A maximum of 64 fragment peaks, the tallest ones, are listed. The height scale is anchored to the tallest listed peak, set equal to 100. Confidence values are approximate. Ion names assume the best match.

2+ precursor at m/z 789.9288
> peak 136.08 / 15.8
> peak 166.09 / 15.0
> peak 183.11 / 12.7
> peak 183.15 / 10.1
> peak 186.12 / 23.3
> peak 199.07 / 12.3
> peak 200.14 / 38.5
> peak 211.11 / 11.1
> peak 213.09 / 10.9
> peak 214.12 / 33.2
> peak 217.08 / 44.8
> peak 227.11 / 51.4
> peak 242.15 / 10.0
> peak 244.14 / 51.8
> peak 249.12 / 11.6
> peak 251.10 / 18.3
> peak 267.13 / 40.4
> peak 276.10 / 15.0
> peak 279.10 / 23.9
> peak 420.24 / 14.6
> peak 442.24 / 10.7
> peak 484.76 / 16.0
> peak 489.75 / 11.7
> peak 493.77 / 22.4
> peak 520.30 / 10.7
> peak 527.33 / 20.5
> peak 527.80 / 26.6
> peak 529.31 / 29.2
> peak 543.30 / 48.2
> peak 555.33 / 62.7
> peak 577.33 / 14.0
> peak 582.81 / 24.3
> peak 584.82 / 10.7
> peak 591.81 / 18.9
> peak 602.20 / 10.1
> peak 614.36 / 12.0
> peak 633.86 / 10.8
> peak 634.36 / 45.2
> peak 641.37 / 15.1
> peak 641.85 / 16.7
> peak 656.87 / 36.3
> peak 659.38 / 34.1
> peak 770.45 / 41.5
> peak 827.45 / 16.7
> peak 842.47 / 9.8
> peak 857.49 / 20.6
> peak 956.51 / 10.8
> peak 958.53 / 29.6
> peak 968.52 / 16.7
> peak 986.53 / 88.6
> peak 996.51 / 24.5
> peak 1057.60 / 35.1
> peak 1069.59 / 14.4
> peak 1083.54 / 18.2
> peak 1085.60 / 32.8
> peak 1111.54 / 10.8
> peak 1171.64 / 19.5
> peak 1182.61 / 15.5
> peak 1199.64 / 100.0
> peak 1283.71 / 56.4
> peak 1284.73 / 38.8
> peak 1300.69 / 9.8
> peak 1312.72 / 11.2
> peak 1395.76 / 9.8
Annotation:
- y1, 166.09
- internal VN-CO, 186.12
- internal SE-H2O, 199.07
- internal VN, 214.12
- internal SE, 217.08
- b2-NH3, 227.11
- b2, 244.14
- y2-H2O, 249.12
- y2, 267.13
- b8-H2O++, 420.24
- b4, 442.24
- b9-H2O++, 484.76
- b9++, 493.77
- a5, 527.33
- b10++, 543.30
- b5, 555.33
- b11-NH3++, 591.81
- b12++, 656.87
- b7, 770.45
- b8, 857.49
- a9, 958.53
- b9-H2O, 968.52
- b9, 986.53
- a10, 1057.60
- b10, 1085.60
- a11, 1171.64
- b11-NH3, 1182.61
- b11, 1199.64
- a12, 1284.73
- b12, 1312.72
- b13-H2O, 1395.76
First choice: SRPTLSKSEVNITF
Assignment confidence: confident
Modified residues: none
Calculated monoisotopic mass: 1577.8413 Da
Source protein: K Homology domain-containing protein (vgln-1, Q17832)
Taxon: Caenorhabditis elegans
Observed mass: 1577.843 Da
Order not shown by the fragments: S1-R2, P3-T4, S6-K7

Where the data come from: Sample origin: Caenorhabditis elegans. Sample conditions: strain: syp-4::ha(ie29); gfp::cosa-1(meIs8); genotype: HA-tagged SYP-4, GFP-tagged COSA-1; material: meiotic nuclei from germline; time: young adult (48 hours after L1); medium: peptone-enriched nematode growth medium with E. coli OP50; treatment: bait: anti-HA antibody (SYP-4::HA); extract: anti-HA immunoprecipitation, in-gel digestion. Digestion of the proteins employed chymotrypsin.